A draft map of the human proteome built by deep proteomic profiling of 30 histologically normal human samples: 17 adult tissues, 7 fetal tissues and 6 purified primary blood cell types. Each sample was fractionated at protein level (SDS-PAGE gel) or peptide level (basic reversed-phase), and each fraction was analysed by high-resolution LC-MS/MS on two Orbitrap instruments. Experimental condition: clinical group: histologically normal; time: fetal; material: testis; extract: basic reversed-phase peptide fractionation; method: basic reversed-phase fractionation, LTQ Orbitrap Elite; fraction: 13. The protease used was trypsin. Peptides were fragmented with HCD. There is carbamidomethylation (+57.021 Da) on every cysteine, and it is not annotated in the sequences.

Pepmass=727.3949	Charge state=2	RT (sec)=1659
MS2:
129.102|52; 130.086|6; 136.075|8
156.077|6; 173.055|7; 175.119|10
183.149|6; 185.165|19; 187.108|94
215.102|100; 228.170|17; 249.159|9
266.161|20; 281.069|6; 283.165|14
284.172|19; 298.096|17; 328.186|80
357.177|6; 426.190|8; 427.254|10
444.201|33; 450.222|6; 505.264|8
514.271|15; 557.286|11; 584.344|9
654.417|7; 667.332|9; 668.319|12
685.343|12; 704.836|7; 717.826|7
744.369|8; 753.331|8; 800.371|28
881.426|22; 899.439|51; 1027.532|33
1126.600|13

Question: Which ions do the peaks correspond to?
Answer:
ion	m/z
y2 +HK	284.17
y3 +C	444.20
y4 +I	557.29
y5 +Q	685.34
y6 +D	800.37
y7 +V	899.44
y7^2	450.22
y8 +K	1027.53
y8^2	514.27
y9 +V	1126.60
b2 +DV	215.10
b3 +I	328.19
b4 +V	427.25
b6 +KV	654.42
y1-H2O	129.10
y1-NH3	130.09
y2-H2O	266.16
y3-H2O	426.19
y5-NH3	668.32
y7-H2O	881.43
y8-H2O^2	505.26
a2	187.11
internal VK	228.17
internal CH	298.10
internal DQI	357.18

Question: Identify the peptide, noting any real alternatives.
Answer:
1. DVIVKVDQICHK (prob. 0.99)

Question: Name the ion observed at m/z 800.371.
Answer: The ion y6 gives the peak at m/z 800.371; it corresponds to the last 6 residues (DQICHK), charge 1+.

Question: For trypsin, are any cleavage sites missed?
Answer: Uncut after K5; total 1.

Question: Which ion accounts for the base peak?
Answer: m/z 215.102 is due to b2, that is, the first 2 residues (DV), charge 1+.

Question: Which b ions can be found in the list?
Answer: b2, b3, b4 and b6.